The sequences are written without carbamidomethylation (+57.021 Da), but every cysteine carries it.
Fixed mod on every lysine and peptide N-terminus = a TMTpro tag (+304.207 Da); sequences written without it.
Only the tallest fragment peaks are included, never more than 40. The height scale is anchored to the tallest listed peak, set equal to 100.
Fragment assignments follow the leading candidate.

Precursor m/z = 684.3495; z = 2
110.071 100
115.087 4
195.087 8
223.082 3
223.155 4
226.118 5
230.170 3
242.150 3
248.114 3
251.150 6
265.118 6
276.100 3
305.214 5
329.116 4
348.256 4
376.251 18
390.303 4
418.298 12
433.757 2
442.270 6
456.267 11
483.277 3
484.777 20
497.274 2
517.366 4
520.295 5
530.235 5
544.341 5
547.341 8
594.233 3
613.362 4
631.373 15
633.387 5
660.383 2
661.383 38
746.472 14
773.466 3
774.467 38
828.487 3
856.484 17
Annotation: 329.116 (y2 +M(+15.99)Y) | 594.233 (y5 +HGA) | 418.298 (b1 +L) | 547.341 (b2 +E) | 661.383 (b3 +N) | 774.467 (b4 +L) | 456.267 (b5 2+ +H) | 484.777 (b6 2+ +G) | 520.295 (b7 2+ +A) | 265.118 (y2-CH4SO) | 530.235 (y5-CH4SO) | 390.303 (a1) | 633.387 (a3) | 746.472 (a4) | 195.087 (internal HG) | 223.155 (internal LH-CO) | 251.150 (internal LH) | 276.100 (internal GAM(+15.99)) | 110.071 (H immonium) | 305.214 (whole tag)
ID: LENLHGAM(+15.99)Y
Estimated confidence: 0.99
Theoretical neutral mass: 1366.6876 Da | Explained intensity: 73% | Protein match: E3 ubiquitin-protein ligase RNF181 (RNF181, Q9P0P0) | Position in protein: 144-152 | Precursor neutral mass: 1366.684 Da | Termini: one end was not made by the enzyme

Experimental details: The biological source of the sample is Homo sapiens. Sample details: strain: PC3; fraction: 7. Digest: trypsin. Spectra from Q Exactive, fragmentation method HCD.